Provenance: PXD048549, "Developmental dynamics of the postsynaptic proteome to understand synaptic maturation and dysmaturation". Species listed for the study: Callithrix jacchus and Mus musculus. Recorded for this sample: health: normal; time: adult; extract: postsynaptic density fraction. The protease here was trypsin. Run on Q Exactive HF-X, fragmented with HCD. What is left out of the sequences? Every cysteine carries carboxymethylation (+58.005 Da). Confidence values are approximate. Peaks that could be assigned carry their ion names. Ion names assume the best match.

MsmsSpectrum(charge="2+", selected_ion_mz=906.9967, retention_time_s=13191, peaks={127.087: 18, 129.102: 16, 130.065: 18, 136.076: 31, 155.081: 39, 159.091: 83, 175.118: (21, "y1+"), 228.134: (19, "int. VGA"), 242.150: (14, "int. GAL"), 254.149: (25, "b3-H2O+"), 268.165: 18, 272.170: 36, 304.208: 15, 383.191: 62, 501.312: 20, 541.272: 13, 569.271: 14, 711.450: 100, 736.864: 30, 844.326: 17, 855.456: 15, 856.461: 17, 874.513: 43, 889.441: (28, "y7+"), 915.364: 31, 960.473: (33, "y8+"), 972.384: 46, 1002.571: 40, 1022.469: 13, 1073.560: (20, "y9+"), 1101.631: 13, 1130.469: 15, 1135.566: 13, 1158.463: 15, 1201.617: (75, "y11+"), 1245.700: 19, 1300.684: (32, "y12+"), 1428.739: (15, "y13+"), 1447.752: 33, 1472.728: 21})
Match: ASLLQVGALASQLEQER, highly likely
Mods: none | Precursor mass error: +2.6 ppm | Bond coverage: 7 of 16 | Species: Callithrix jacchus | Residues whose order the peaks leave open: A1-L4, G7-A8, S11-E16